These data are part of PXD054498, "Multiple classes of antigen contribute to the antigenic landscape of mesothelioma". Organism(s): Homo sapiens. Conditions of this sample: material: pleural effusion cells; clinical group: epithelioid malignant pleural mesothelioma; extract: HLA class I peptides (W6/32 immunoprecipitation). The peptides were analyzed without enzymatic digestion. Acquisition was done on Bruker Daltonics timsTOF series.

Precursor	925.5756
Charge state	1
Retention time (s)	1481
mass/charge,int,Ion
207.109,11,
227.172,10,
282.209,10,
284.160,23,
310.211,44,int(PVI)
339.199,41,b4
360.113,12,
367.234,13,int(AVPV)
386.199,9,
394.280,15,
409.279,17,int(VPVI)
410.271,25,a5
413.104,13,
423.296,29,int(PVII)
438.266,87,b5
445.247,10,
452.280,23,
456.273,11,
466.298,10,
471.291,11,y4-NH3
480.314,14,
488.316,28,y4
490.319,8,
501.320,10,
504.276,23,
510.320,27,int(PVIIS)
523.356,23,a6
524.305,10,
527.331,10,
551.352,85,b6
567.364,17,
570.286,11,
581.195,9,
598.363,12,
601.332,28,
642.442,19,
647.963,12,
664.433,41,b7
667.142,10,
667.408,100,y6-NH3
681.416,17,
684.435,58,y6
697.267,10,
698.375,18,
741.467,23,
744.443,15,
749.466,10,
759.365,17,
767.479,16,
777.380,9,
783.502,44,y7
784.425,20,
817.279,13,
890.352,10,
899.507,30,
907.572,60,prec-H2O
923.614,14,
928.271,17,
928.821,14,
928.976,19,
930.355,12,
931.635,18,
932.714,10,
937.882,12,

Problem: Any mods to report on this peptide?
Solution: None.

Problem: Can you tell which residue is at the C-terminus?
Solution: Arginine, i.e. R.

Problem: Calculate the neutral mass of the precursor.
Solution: 924.568 Da, i.e. (m/z − 1.00728) × 1.

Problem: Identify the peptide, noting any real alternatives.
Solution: AAVPVIISR
Confidence: 0.95
Could also be: none

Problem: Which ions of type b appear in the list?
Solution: b4, b5, b6 and b7.

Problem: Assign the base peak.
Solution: The annotation at m/z 667.408 is y6-NH3, which stands for the last 6 residues (PVIISR), charge 1+ after loss of ammonia.